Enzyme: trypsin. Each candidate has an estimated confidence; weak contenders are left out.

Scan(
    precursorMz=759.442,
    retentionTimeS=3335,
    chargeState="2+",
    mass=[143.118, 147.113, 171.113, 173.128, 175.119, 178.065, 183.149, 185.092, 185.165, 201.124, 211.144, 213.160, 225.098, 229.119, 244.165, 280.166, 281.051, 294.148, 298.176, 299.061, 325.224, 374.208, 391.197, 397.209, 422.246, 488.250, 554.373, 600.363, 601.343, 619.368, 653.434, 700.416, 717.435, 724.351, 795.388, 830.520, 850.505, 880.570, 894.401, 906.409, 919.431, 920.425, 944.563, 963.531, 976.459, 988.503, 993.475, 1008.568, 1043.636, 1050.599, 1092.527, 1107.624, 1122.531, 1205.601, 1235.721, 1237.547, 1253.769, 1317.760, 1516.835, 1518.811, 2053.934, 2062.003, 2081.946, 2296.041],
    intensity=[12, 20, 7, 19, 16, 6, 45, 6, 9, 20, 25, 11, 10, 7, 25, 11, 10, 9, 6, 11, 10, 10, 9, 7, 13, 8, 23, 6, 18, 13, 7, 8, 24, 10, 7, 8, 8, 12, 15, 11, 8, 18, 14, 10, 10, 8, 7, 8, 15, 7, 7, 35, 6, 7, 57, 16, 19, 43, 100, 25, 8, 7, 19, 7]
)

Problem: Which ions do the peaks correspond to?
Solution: 147.113 = y1 +K; 294.148 = y2 +M(ox); 422.246 = y3 +K; 717.435 = y6 +VPV; 830.520 = y7 +L; 944.563 = y8 +N; 1107.624 = y9 +Y; 1317.760 = y11 +PI; 201.124 = b2 +LS; 298.176 = b3 +P; 601.343 = y5-NH3; 653.434 = y6-CH4SO; 1253.769 = y11-CH4SO; 280.166 = b3-H2O; 173.128 = a2; 325.224 = internal-PVK; 374.208 = internal-PIY; 391.197 = internal-IYN; 488.250 = internal-PIYN

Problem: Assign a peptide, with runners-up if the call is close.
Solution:
#1 LSPIYNLVPVKM(ox)K | high

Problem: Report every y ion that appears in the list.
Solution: y1, y2, y3, y6, y7, y8, y9 and y11.

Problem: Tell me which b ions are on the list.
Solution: b2 and b3.